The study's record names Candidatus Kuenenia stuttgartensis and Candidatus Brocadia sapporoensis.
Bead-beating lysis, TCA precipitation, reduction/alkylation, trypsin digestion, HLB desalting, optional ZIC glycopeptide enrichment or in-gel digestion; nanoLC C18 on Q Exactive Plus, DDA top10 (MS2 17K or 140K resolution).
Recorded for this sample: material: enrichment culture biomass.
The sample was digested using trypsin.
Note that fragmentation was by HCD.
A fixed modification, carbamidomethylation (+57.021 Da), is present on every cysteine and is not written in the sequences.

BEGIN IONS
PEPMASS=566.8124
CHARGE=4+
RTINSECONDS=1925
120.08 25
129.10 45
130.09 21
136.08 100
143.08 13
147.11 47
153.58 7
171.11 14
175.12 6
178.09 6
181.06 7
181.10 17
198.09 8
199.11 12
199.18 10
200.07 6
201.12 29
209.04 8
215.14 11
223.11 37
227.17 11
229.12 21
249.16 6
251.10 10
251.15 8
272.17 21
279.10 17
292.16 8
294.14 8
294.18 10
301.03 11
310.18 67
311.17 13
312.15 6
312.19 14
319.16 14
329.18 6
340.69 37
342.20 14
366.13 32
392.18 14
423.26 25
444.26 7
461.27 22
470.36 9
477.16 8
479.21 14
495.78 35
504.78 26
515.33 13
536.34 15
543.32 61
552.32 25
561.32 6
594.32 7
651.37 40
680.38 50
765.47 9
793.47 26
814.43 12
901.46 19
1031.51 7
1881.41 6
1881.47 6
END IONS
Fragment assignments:
- 129.10: y1-H2O
- 130.09: y1-NH3
- 136.08: Imm-Y
- 147.11: y1
- 199.18: internal-LL-CO
- 201.12: internal-TV
- 223.11: internal-SY-CO
- 227.17: internal-LL
- 229.12: internal-DL
- 251.10: internal-SY
- 251.15: internal-HL
- 279.10: internal-YD
- 292.16: y2-H2O
- 310.18: y2
- 311.17: internal-LQS-H2O
- 329.18: internal-LQS
- 340.69: b6 2+
- 342.20: internal-DLL
- 366.13: internal-SYD
- 392.18: internal-YDL
- 423.26: y3
- 444.26: b4
- 461.27: b8 2+
- 479.21: internal-SYDL
- 495.78: b9-H2O 2+
- 504.78: b9 2+
- 515.33: a5
- 536.34: y4
- 543.32: b5
- 552.32: b10-H2O 2+
- 561.32: b10 2+
- 651.37: y5
- 680.38: b6
- 765.47: a7
- 793.47: b7
- 814.43: y6
- 901.46: y7
Peptide call: RSTVVHLQSLLESYDLLYK (0.99)
Modifications: none | Molecular formula: C103H166N26O31 | Calculated monoisotopic mass: 2263.2212 Da | Intensity explained: 78% | Bonds covered: 14 of 18 | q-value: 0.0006 | Precursor neutral mass: 2263.220 Da